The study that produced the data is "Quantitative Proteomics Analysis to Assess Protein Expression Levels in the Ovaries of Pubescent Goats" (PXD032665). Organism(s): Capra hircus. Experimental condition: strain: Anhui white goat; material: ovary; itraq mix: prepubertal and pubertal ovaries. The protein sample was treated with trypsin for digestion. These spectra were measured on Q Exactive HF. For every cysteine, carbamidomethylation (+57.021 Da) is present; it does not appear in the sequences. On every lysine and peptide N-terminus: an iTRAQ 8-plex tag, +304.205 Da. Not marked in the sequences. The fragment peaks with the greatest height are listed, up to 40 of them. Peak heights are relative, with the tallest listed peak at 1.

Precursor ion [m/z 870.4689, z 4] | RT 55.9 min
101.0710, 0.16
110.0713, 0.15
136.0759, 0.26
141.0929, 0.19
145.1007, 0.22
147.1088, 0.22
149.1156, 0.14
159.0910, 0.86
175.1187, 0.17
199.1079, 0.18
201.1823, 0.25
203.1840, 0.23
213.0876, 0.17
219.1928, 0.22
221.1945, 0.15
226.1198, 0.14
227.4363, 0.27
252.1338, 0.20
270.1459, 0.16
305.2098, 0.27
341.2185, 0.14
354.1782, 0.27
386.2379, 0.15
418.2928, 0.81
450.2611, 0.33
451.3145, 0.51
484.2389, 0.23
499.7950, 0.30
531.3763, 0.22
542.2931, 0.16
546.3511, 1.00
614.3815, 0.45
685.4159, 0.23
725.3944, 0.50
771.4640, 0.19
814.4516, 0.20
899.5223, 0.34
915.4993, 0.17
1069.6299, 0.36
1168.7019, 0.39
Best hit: IQPQQVAVWPTAVDINSPDSLTEAYK (90%)
PTMs: only the fixed ones | Chemical formula: C143[13C]14H248N38[15N]2O48 | Calculated mass: 3477.8605 Da | Intensity explained: 65% | Bond coverage: 11 of 25 | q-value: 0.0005
Assigned peaks: 546.3511: b2, 159.0910: Imm-W, 418.2928: b1, 451.3145: y1, 614.3815: y2, 1168.7019: b8, 1069.6299: b7, 899.5223: b5, 305.2098: intact tag, 354.1782: QPQ internal, 136.0759: Imm-Y, 685.4159: y3, 484.2389: PTAVD internal, 814.4516: y4, 252.1338: PTA-H2O internal, 771.4640: b4, 199.1079: PT internal, 915.4993: y5, 213.0876: PD internal, 270.1459: PTA internal, 101.0710: Imm-Q, 226.1198: QP internal